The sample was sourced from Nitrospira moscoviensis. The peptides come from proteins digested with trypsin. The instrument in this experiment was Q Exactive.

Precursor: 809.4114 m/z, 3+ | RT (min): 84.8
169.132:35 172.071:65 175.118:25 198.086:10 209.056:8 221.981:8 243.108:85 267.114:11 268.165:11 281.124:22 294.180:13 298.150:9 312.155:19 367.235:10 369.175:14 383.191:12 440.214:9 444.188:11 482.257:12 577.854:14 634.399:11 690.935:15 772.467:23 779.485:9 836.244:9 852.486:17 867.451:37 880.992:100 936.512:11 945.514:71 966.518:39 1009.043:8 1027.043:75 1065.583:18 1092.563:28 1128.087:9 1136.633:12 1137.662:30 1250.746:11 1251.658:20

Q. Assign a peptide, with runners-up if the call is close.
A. GNAMYEGC(cam)YLLGTSIARPLIAR
Assignment confidence: firm

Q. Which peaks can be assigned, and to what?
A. 175.118 y1 | 577.854 y11^2 | 634.399 y12^2 | 690.935 y13^2 | 772.467 y14^2 | 852.486 y15^2 | 880.992 y16^2 | 945.514 y17^2 | 1027.043 y18^2 | 1092.563 y19^2 | 1128.087 y20^2 | 172.071 b2 | 243.108 b3 | 779.485 y7-NH3 | 1137.662 y11-NH3 | 1250.746 y12-NH3 | 936.512 y17-H2O^2

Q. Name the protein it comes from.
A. Argininosuccinate synthase (argG, A0A0K2G8A9), residues 82 to 103.

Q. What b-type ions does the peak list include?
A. b2 and b3.